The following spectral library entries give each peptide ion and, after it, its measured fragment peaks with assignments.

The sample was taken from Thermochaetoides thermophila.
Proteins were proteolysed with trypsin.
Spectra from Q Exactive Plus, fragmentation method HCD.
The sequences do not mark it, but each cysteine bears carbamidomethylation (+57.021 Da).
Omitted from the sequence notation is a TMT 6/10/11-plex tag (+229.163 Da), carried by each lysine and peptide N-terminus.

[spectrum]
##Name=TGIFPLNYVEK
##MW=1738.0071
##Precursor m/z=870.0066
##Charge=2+
[110.071,45];
[120.080,35] <immonium F>;
[136.075,14] <immonium Y>;
[141.102,9];
[159.091,21];
[169.097,11];
[173.465,38];
[175.118,15];
[183.149,10];
[204.134,9];
[217.133,9];
[230.170,100] <intact tag>;
[248.180,78];
[331.217,20] <b1>;
[351.202,10];
[360.153,15];
[376.275,61] <y1>;
[388.238,23] <b2>;
[390.714,10];
[463.307,12];
[473.327,40] <a3>;
[501.322,61] <b3>;
[504.768,22];
[505.317,28] <y2>;
[506.285,17];
[524.306,12];
[529.319,14];
[604.388,19] <y3>;
[617.312,18];
[619.849,17] <y8++>;
[620.397,17] <a4>;
[623.374,10];
[634.260,27];
[648.391,74] <b4>;
[684.369,17];
[698.857,10];
[713.397,10];
[725.892,10];
[730.394,24];
[734.898,12];
[761.411,11];
[767.450,20] <y4>;
[769.484,16];
[770.413,19];
[843.473,23];
[848.006,11];
[856.942,23];
[859.439,10];
[861.005,14] <precursor-H2O++>;
[861.502,19] <precursor-NH3++>;
[881.493,23] <y5>;
[940.988,11];
[942.544,14];
[949.988,16];
[972.571,16] <b7>;
[994.581,13] <y6>;
[1011.558,14];
[1091.629,74] <y7>;
[1135.634,17] <b8>;
[1238.697,32] <y8>;
[1363.739,12] <b10>;
[1581.885,15];
[1582.887,18];
[1584.889,18]
Estimated confidence: 0.99

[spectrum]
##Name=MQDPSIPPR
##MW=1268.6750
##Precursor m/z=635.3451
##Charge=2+
[110.071,4];
[149.537,3];
[149.544,5];
[149.550,4];
[149.557,13];
[149.564,4];
[149.570,5];
[149.577,3];
[173.149,2];
[173.470,4];
[175.118,8] <y1>;
[212.139,2];
[230.170,23] <intact tag>;
[248.180,10];
[255.144,4] <y2-NH3>;
[272.171,2] <y2>;
[287.191,4];
[301.206,2];
[309.191,2];
[333.215,3] <a1>;
[352.197,16] <y3-NH3>;
[361.209,6] <b1>;
[369.223,11] <y3>;
[372.280,5];
[376.274,5];
[400.274,9];
[473.328,2];
[489.266,4] <b2>;
[498.266,2];
[515.292,8];
[532.310,4];
[603.293,3];
[603.842,2];
[604.295,82] <b3>;
[625.386,2];
[625.858,3];
[626.343,3] <precursor-H2O++>;
[626.835,3] <precursor-NH3++>;
[632.390,2];
[638.310,2];
[666.392,100] <y6>;
[726.434,2];
[754.429,10];
[760.387,2] <a5>;
[765.415,2];
[770.366,4] <b5-H2O>;
[788.379,11] <b5>;
[869.447,10];
[873.466,9] <a6>;
[883.454,2] <b6-H2O>;
[901.463,12] <b6>;
[909.470,4] <y8>;
[910.486,2];
[968.544,3];
[995.532,2];
[1039.538,4];
[1040.526,3];
[1096.578,2];
[1110.577,5];
[1111.581,16];
[1112.567,18];
[1113.590,15];
[1114.579,18];
[1115.566,15]
Estimated confidence: 0.99

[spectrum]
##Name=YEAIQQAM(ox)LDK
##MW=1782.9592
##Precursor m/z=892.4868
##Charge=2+
[110.071,5];
[136.075,6] <immonium Y>;
[141.101,3];
[169.133,5];
[173.467,27];
[175.118,7];
[230.170,39] <intact tag>;
[248.180,26];
[365.238,5] <a1>;
[376.274,30] <y1>;
[393.233,5] <b1>;
[394.206,3];
[444.266,4];
[473.326,12];
[489.361,5];
[491.300,3] <y2>;
[522.275,12] <b2>;
[544.364,3];
[566.751,3];
[574.376,5];
[587.351,4] <y3-NH3>;
[593.312,16] <b3>;
[604.384,4] <y3>;
[671.430,5];
[678.405,3] <a4>;
[687.422,6] <y4-CH4SO>;
[705.384,3];
[706.397,18] <b4>;
[742.466,4];
[758.459,6] <y5-CH4SO>;
[768.920,5];
[772.481,3];
[799.488,3];
[817.971,3];
[822.463,3] <y5>;
[825.448,6];
[830.458,3];
[834.452,10] <b5>;
[851.479,6];
[860.486,100] <precursor-CH4SO++>;
[882.524,4];
[883.497,5];
[884.970,3];
[886.523,3] <y6-CH4SO>;
[900.533,4];
[913.589,5];
[943.537,3];
[962.507,9] <b6>;
[1000.580,3];
[1014.575,8] <y7-CH4SO>;
[1033.550,7] <b7>;
[1180.587,4] <b8>;
[1197.675,3];
[1198.698,3] <y9-CH4SO>;
[1311.696,10];
[1321.705,3];
[1327.739,5] <y10-CH4SO>;
[1344.697,8] <b10-CH4SO>;
[1562.850,5];
[1563.836,6];
[1565.853,5];
[1626.877,5];
[1627.860,3];
[1629.875,7]
Estimated confidence: 0.99

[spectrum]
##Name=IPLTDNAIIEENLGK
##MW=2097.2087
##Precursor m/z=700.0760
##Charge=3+
[120.081,10];
[136.075,3];
[173.468,8];
[199.180,3];
[215.139,5] <internal LT>;
[226.082,3];
[230.077,8] <internal DN>;
[230.170,23] <intact tag>;
[241.081,3] <internal EE-H2O>;
[243.133,13] <internal IE>;
[248.180,8];
[259.091,4] <internal EE>;
[315.258,4] <a1>;
[331.123,7] <internal TDN>;
[343.253,23] <b1>;
[355.123,7] <internal EEN-H2O>;
[372.176,3] <internal IEE>;
[373.135,3] <internal EEN>;
[376.274,26] <y1>;
[419.746,4];
[432.293,4];
[433.255,5];
[433.296,100] <y2>;
[442.257,17];
[447.312,3];
[473.326,6];
[477.775,49];
[486.218,4] <internal IEEN>;
[530.351,8];
[534.313,6];
[541.259,3] <internal PLTDN>;
[546.380,26] <y3>;
[553.390,19] <b3>;
[612.297,5] <internal PLTDNA>;
[643.395,5] <y4-NH3>;
[649.371,3];
[654.438,15] <b4>;
[660.423,32] <y4>;
[671.390,4];
[725.383,3];
[742.431,3];
[769.464,31] <b5>;
[771.460,7] <y5-H2O>;
[772.441,8] <y5-NH3>;
[789.465,27] <y5>;
[800.440,4];
[833.468,3];
[833.968,4];
[841.502,3];
[843.413,3];
[883.508,24] <b6>;
[900.495,7] <y6-H2O>;
[901.482,12] <y6-NH3>;
[917.473,3];
[918.508,32] <y6>;
[926.551,8] <a7>;
[953.546,4];
[954.544,92] <b7>;
[1014.565,9] <y7-NH3>;
[1031.592,28] <y7>;
[1039.626,6] <a8>;
[1050.612,3];
[1067.628,45] <b8>;
[1180.714,11] <b9>
Estimated confidence: 0.99